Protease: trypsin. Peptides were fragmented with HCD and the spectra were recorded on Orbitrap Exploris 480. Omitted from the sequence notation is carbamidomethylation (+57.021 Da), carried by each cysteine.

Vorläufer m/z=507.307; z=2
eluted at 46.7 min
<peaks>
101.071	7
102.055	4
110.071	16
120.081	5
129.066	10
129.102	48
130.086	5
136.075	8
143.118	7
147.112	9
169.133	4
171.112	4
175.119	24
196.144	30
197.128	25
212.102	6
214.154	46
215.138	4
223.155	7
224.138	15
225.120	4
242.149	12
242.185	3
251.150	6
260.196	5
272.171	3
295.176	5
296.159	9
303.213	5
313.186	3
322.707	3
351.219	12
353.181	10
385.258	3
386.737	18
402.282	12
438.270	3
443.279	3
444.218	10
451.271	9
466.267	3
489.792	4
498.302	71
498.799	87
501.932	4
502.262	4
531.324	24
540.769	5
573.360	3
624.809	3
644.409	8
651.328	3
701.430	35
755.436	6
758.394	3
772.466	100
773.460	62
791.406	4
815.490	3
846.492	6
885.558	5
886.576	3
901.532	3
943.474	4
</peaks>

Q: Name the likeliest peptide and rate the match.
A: QIAGLEVKR, confident, 99%

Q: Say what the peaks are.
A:
- 175.119: y(1)
- 303.213: y(2)
- 402.282: y(3)
- 531.324: y(4)
- 644.409: y(5)
- 322.707: y(5)++
- 701.430: y(6)
- 351.219: y(6)++
- 772.466: y(7)
- 386.737: y(7)++
- 885.558: y(8)
- 443.279: y(8)++
- 242.149: b(2)
- 313.186: b(3)
- 385.258: y(3)-NH3
- 755.436: y(7)-NH3
- 224.138: b(2)-H2O
- 225.120: b(2)-NH3
- 295.176: b(3)-H2O
- 296.159: b(3)-NH3
- 353.181: b(4)-NH3
- 466.267: b(5)-NH3
- 101.071: a(1)
- 214.154: a(2)
- 498.302: precursor-H2O++
- 498.799: precursor-NH3++
- 129.066: int AG
- 143.118: int GL-CO
- 171.112: int GL
- 102.055: imm. E

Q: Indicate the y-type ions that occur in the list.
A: y1, y2, y3, y4, y5, y6, y7 and y8.

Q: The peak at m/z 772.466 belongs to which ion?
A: m/z 772.466 is due to y(7), that is, the last 7 residues (AGLEVKR), charge 1+.

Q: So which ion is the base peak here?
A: The identity of the m/z 772.466 peak is y(7): the last 7 residues (AGLEVKR), charge 1+.